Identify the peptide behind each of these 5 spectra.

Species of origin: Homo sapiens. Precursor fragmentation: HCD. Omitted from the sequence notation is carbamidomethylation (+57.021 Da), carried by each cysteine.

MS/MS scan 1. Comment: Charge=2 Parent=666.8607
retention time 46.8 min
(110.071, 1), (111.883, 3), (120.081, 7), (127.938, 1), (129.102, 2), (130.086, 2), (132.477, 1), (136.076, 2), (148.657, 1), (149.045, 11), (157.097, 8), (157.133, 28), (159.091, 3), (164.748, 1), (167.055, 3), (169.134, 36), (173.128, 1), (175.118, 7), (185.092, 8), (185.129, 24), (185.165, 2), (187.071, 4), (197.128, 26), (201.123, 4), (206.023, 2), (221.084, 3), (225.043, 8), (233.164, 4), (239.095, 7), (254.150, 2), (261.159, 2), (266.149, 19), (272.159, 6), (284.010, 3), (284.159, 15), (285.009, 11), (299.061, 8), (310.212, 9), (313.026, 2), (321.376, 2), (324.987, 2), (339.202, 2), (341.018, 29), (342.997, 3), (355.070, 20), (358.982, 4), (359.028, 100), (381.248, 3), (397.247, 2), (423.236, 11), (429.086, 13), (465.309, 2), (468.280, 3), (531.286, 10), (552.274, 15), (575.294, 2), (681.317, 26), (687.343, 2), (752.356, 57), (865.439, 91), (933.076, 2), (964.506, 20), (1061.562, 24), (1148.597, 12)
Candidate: ALSPVLAEETFR
Estimated confidence: 99%
Elemental formula: C60H97N15O19
Observed mass: 1331.707 Da
Residues the ladder does not order: A1-L2, T10-F11
Assigned peaks: 865.44: y7, 752.36: y6, 169.13: internal-PV-CO, 157.13: a2, 681.32: y5, 197.13: internal-PV, 1061.56: y9, 185.13: b2, 964.51: y8, 266.15: internal-SPV-H2O, 552.27: y4, 284.16: internal-SPV, 1148.60: y10, 423.24: y3, 531.29: y9^2+, 310.21: internal-PVL, 157.10: internal-SP-CO, 185.09: internal-SP, 175.12: y1, 120.08: immonium F, 272.16: b3, 201.12: internal-LS, 468.28: b5, 381.25: internal-PVLA, 254.15: b3-H2O, 173.13: internal-LS-CO

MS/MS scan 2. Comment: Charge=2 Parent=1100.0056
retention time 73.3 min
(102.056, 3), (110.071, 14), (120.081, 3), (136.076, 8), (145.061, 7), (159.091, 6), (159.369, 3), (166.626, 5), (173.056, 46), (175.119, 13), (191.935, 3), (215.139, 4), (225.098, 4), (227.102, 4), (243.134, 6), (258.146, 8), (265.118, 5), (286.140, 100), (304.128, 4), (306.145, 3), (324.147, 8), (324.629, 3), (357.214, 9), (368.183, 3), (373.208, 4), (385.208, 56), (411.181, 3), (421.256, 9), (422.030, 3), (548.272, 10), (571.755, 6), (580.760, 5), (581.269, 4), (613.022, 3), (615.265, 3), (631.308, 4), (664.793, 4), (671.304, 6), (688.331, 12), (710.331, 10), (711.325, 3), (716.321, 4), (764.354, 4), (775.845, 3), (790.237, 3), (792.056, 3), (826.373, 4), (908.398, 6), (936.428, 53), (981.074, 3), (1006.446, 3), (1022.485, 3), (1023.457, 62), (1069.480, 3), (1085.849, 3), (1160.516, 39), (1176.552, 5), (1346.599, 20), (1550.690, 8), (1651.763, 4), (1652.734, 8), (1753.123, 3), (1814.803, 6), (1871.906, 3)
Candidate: (carb)-ELVYTGFWHSPECEFVR
Estimated confidence: 99%
Elemental formula: C101H139N25O29S
Observed mass: 2197.997 Da
Residues the ladder does not order: G6-F7, P11-E12, C13-E14, F15-V16
Assigned peaks: 286.14: b2, 1023.46: y8, 385.21: b3, 936.43: y7, 173.06: b1, 1160.52: y9, 1346.60: y10, 110.07: immonium H, 175.12: y1, 688.33: b6-H2O, 548.27: b4, 710.33: y5, 357.21: a3, 421.26: y3, 324.15: internal-WH, 1550.69: y12, 258.15: a2, 136.08: immonium Y, 145.06: a1, 159.09: immonium W, 1814.80: y14, 571.76: y9-H2O^2+, 265.12: internal-YT, 1176.55: b9, 580.76: y9^2+, 227.10: internal-PE, 826.37: y13^2+, 225.10: internal-HS, 631.31: b5-H2O, 664.79: y10-H2O^2+, 411.18: internal-WHS, 120.08: immonium F, 102.06: immonium E, 775.85: y12^2+, 306.15: internal-TGF

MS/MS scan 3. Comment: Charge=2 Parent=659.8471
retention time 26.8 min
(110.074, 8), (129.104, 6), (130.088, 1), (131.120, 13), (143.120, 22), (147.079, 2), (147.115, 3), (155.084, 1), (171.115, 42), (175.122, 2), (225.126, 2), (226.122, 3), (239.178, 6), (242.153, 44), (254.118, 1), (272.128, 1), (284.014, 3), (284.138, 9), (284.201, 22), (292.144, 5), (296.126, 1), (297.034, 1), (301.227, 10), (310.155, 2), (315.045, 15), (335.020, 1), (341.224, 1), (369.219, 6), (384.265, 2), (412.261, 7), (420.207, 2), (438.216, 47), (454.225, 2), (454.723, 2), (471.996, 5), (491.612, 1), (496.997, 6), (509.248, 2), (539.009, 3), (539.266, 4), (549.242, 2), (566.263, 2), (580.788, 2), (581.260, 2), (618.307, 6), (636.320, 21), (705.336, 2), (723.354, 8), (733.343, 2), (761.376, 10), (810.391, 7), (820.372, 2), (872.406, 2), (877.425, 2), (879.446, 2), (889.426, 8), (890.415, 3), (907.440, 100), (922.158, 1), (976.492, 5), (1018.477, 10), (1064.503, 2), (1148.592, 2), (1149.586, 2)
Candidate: AVLQPSSPTPGHQ
Estimated confidence: 99%
Elemental formula: C57H91N17O19
Observed mass: 1317.680 Da
Residues the ladder does not order: A1-V2, P10-G11
Assigned peaks: 907.44: y9, 438.22: y4, 242.15: internal-LQ, 171.12: b2, 143.12: a2, 284.20: b3, 636.32: y6, 1018.48: y10-NH3, 284.14: y2, 889.43: y9-H2O, 110.07: immonium H, 723.35: y7, 412.26: b4, 810.39: y8, 618.31: y6-H2O, 292.14: internal-PGH, 539.27: y5, 226.12: internal-QP, 890.42: y9-NH3, 1149.59: y11 13C, 384.27: a4, 454.23: y9^2+, 509.25: y10-H2O^2+, 1148.59: y11, 705.34: y7-H2O, 147.08: y1, 420.21: y4-H2O, 272.13: internal-PSS, 155.08: internal-PG, 341.22: internal-VLQ, 254.12: internal-PSS-H2O

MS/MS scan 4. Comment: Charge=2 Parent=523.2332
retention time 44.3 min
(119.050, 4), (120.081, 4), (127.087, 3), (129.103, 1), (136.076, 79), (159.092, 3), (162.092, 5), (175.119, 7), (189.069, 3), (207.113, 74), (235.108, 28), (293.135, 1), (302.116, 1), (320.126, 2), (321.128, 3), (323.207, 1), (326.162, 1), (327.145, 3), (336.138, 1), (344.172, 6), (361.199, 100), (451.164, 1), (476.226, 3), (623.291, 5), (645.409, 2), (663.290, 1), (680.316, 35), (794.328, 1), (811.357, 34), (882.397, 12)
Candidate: YAMGFDWR
Estimated confidence: 99%
Elemental formula: C49H64N12O12S
Observed mass: 1044.452 Da
Residues the ladder does not order: none
Assigned peaks: 361.20: y2, 136.08: immonium Y, 207.11: a2, 680.32: y5, 811.36: y6, 235.11: b2, 882.40: y7, 175.12: y1, 344.17: y2-NH3, 623.29: y4, 120.08: immonium F, 476.23: y3, 189.07: internal-MG, 159.09: immonium W, 320.13: internal-GFD, 663.29: y5-NH3, 794.33: y6-NH3, 336.14: internal-MGF, 302.12: internal-DW, 451.16: internal-MGFD

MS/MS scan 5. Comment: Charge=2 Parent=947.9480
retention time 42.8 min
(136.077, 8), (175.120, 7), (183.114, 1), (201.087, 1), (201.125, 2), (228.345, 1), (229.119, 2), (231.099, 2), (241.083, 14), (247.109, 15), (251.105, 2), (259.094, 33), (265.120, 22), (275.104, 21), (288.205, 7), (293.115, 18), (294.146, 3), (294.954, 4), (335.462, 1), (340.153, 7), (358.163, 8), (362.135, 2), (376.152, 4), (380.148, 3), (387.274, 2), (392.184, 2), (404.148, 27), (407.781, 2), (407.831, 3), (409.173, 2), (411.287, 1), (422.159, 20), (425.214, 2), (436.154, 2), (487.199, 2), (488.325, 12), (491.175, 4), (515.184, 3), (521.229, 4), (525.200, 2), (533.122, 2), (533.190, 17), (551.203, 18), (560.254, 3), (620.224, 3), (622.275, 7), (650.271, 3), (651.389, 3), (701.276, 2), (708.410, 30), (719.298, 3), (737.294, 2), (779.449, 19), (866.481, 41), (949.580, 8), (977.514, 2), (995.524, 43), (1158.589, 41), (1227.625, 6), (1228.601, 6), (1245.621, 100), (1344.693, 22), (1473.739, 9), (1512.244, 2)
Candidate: EYEEVSYESAGYTVLR
Estimated confidence: 99%
Elemental formula: C84H123N19O31
Observed mass: 1893.881 Da
Residues the ladder does not order: E1-Y2
Assigned peaks: 1245.62: y11, 995.52: y9, 866.48: y8, 1158.59: y10, 259.09: internal-EE, 708.41: y6, 404.15: b3-H2O, 265.12: a2, 1344.69: y12, 275.10: b2-H2O, 422.16: b3, 779.45: y7, 551.20: b4, 293.12: b2, 533.19: b4-H2O, 241.08: internal-EE-H2O, 488.33: y4, 1473.74: y13, 358.16: internal-EEV, 136.08: immonium Y, 175.12: y1, 288.21: y2, 622.28: a5, 340.15: internal-EEV-H2O, 1228.60: y11-NH3, 521.23: internal-YEEV, 650.27: b5, 380.15: internal-SYE, 651.39: y5, 719.30: b6-H2O, 977.51: y9-H2O, 229.12: internal-EV, 251.11: internal-SY, 362.14: internal-SYE-H2O, 201.13: internal-TV, 387.27: y3, 231.10: internal-EE-CO, 183.11: internal-TV-H2O